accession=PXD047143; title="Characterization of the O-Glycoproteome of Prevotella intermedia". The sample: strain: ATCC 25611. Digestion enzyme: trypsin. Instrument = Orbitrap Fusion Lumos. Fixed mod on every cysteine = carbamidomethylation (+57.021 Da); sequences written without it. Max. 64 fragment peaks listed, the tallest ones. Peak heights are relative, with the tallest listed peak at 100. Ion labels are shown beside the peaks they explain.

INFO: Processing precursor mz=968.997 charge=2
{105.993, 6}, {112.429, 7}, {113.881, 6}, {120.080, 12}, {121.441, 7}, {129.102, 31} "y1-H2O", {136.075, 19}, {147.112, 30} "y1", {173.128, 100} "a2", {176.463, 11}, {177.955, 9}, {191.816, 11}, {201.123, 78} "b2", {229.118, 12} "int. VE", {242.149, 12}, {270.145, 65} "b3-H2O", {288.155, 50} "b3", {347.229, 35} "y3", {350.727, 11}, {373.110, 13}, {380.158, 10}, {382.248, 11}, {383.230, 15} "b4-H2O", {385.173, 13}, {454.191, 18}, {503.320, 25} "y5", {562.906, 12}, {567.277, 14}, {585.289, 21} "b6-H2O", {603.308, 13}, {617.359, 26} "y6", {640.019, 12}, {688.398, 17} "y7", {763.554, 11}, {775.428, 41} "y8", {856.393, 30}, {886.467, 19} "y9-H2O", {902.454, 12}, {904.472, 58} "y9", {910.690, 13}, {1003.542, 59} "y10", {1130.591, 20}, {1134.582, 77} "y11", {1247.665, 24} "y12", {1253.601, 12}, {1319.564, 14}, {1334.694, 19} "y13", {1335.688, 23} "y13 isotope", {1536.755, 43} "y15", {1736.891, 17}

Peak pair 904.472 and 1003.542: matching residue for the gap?
The two peaks differ by 99.070; this matches valine (V), residue mass 99.068.

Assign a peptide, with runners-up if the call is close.
TVSISDSLMVESANGVTVK (99%)

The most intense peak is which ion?
m/z 173.128 is assigned as a2, that is, the first 2 residues (TV), charge 1+, minus CO.